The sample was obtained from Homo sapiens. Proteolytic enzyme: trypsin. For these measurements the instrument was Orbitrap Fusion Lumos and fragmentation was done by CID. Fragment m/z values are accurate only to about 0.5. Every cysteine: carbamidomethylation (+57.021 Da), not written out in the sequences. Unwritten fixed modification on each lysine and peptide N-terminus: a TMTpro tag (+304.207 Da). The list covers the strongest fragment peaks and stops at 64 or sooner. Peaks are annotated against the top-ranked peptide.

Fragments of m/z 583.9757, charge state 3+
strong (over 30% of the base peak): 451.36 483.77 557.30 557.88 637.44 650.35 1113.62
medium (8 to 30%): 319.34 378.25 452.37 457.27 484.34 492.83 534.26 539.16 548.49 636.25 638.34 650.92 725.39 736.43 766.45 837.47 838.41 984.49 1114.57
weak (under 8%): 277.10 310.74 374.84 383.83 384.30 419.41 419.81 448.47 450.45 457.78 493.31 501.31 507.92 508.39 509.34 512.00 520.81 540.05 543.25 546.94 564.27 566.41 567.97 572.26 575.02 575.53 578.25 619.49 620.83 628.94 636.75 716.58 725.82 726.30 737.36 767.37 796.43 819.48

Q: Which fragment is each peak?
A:
  319.34 y2 2+ or b3 2+
  383.83 y3 2+
  419.41 b5 2+
  451.36 y1
  452.37 y1 isotope
  457.27 y4 2+
  483.77 b6-H2O 2+
  492.83 b6 2+
  507.92 y5 2+
  548.49 b7-H2O 2+ or y6-H2O 2+
  557.30 b7 2+ or y6 2+
  637.44 y2
  638.34 y2 isotope
  650.35 b8 2+
  736.43 b4
  737.36 b4 isotope
  766.45 y3
  767.37 y3 isotope
  819.48 b5-H2O
  837.47 b5
  838.41 b5 isotope
  984.49 b6
  1113.62 y6
  1114.57 y6 isotope

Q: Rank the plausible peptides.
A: GCDVTFEWK, 0.99